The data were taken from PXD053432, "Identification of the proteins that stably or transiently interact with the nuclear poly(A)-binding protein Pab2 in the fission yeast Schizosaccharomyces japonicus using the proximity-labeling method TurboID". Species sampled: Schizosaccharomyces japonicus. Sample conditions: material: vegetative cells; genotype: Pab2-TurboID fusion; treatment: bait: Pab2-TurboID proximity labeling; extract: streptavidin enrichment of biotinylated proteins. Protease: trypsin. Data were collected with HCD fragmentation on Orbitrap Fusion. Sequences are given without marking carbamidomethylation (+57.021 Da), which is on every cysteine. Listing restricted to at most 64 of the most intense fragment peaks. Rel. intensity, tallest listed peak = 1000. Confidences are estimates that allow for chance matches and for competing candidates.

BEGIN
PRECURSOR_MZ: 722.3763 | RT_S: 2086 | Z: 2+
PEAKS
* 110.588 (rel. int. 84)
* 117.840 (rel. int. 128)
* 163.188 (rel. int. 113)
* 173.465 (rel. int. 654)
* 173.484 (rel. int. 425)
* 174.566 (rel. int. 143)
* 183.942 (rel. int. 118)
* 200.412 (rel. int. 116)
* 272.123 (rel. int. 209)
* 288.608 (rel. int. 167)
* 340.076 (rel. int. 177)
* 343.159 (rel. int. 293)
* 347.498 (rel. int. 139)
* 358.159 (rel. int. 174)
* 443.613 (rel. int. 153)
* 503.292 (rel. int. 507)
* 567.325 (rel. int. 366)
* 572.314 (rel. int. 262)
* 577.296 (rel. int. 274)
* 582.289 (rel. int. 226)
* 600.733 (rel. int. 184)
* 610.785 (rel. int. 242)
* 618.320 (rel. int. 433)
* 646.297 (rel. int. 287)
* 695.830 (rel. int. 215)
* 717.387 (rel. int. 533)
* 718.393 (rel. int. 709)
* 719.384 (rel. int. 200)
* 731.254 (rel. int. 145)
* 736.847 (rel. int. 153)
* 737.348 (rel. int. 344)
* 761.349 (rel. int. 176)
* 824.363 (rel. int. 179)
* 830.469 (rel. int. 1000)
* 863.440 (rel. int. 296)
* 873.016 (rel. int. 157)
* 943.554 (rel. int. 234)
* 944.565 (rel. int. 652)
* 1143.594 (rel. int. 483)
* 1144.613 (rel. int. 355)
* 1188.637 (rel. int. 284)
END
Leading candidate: AGQDEIIVDGVATR
ID confidence: strong, 90%
PTMs: none
Monoisotopic mass: 1442.7365 Da
Error: +1.1 ppm
Backbone bonds with an ion: 5 of 13
From protein: Eukaryotic translation initiation factor 3 subunit C (tif303, B6K8A3)
Location: 286-299
Organism: Schizosaccharomyces japonicus
Residues the ladder does not order: A1-E5, G10-R14
Peak labels: 830.47 (y8), 717.39 (y7), 503.29 (y5), 618.32 (y6), 343.16 (internal-DGVA), 943.55 (y9), 272.12 (internal-VDG), 358.16 (internal-DEI)